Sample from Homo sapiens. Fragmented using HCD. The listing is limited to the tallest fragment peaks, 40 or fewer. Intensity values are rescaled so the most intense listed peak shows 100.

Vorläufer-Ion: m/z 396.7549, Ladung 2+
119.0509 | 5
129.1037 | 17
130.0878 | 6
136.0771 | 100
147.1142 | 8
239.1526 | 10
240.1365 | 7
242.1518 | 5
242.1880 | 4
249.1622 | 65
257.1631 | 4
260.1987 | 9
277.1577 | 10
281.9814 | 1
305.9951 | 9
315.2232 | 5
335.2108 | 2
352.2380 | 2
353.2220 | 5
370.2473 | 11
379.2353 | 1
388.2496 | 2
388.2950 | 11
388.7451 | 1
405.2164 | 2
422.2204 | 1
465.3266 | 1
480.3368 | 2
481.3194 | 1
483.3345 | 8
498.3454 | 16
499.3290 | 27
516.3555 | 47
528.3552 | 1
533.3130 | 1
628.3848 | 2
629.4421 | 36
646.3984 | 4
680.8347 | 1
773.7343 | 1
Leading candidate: YLQKLK (tentative) / YIQKLK (tentative) / YIQKIK (speculative)
The sequence fits with Ile and with Leu.
Measured neutral mass: 791.495 Da
What each peak is (top candidate): 136.0771 -> immonium Y; 249.1622 -> a2; 516.3555 -> y4; 629.4421 -> y5; 499.3290 -> y4-NH3; 129.1037 -> y1-H2O; 498.3454 -> y4-H2O; 388.2950 -> y3; 370.2473 -> int(LQK); 277.1577 -> b2; 260.1987 -> y2; 147.1142 -> y1; 483.3345 -> int(LQKL); 130.0878 -> y1-NH3; 242.1518 -> int(LQ); 315.2232 -> y5++; 646.3984 -> b5; 242.1880 -> y2-H2O; 257.1631 -> int(QK); 405.2164 -> b3; 628.3848 -> b5-H2O; 533.3130 -> b4